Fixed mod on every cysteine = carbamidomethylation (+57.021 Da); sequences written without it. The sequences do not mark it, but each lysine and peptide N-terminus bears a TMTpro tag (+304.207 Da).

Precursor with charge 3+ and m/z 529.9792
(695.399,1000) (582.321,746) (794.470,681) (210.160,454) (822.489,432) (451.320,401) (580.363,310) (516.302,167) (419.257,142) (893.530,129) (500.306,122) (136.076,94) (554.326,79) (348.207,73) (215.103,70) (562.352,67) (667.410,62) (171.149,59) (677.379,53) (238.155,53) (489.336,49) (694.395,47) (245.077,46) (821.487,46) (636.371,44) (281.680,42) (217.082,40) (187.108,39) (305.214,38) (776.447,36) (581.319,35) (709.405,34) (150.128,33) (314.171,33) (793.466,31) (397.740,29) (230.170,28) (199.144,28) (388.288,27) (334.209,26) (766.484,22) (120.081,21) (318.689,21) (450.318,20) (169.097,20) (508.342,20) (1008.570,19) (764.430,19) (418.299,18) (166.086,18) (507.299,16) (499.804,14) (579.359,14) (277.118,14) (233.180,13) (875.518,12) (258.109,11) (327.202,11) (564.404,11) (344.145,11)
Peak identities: 451.32 -> y1, 580.36 -> y2, 419.26 -> b1, 582.32 -> b2, 695.40 -> b3, 794.47 -> b4, 1008.57 -> b6, 562.35 -> y2-H2O, 281.68 -> y2-H2O++, 677.38 -> y3-H2O, 776.45 -> y4-H2O, 554.33 -> a2, 667.41 -> a3, 766.48 -> a4, 171.15 -> int(VV-CO), 187.11 -> int(VD-CO), 199.14 -> int(VV), 215.10 -> int(VD), 217.08 -> int(DE-CO), 245.08 -> int(DE), 314.17 -> int(VVD), 344.15 -> int(VDE), 136.08 -> Imm-Y, 305.21 -> cleaved tag
Likeliest peptide: NYIVVDEK
Confidence: 99%
Alternative assignments: none in contention
Formula: C60[13C]14H120N12[15N]4O21; From protein: Unconventional myosin-XVIIIa (Myo18a, Q9JMH9)

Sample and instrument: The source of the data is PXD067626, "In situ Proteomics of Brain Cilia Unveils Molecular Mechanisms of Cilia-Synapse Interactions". This sample is of Mus musculus origin. Sample conditions: extract: streptavidin-enriched biotinylated proteins; fraction: fraction 4. Digestion of the proteins employed trypsin. Peptides were fragmented with HCD.